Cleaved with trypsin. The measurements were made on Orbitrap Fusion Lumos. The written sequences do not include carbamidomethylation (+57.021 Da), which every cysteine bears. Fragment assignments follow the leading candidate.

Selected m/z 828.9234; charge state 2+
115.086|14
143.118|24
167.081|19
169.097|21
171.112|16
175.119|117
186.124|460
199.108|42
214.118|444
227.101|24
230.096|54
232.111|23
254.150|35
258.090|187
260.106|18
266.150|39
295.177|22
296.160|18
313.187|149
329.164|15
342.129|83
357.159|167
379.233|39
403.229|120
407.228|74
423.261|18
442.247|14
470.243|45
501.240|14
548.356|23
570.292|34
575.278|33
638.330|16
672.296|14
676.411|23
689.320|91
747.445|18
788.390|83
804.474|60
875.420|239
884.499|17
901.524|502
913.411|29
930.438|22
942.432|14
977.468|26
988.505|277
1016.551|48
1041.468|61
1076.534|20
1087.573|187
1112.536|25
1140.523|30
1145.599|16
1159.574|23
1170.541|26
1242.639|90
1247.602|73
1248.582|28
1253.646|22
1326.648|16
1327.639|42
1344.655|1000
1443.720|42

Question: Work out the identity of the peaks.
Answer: y1 = 175.119, y3 = 403.229, y5 = 575.278, y6 = 689.320, y7 = 788.390, y8 = 875.420, y9 = 988.505, y10 = 1087.573, y11 = 1247.602, y12 = 1344.655, y13 = 1443.720, b2 = 214.118, b3 = 313.187, y6-NH3 = 672.296, y12-H2O = 1326.648, y12-NH3 = 1327.639, b3-H2O = 295.177, b3-NH3 = 296.160, a2 = 186.124, internal-PC-CO = 230.096, internal-CV-CO = 232.111, internal-PC = 258.090, internal-CV = 260.106, internal-VPC = 357.159, internal-PCVL = 470.243

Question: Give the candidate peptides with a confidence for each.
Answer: NVVPCVLSVNGDLDR
How sure: very strong, 99%
Other candidates: -
Apparently also in the isolation window: GLTM(ox)LDHEQVTPEDPGAQFLIR (3+, m/z 828.41): b2 = 171.112, y4 = 548.356, y5 = 676.411, y6 = 747.445, y7 = 804.474, y8 = 901.524, b8 = 913.411, y9 = 1016.551, b9 = 1041.468, y10 = 1145.599, y11 = 1242.639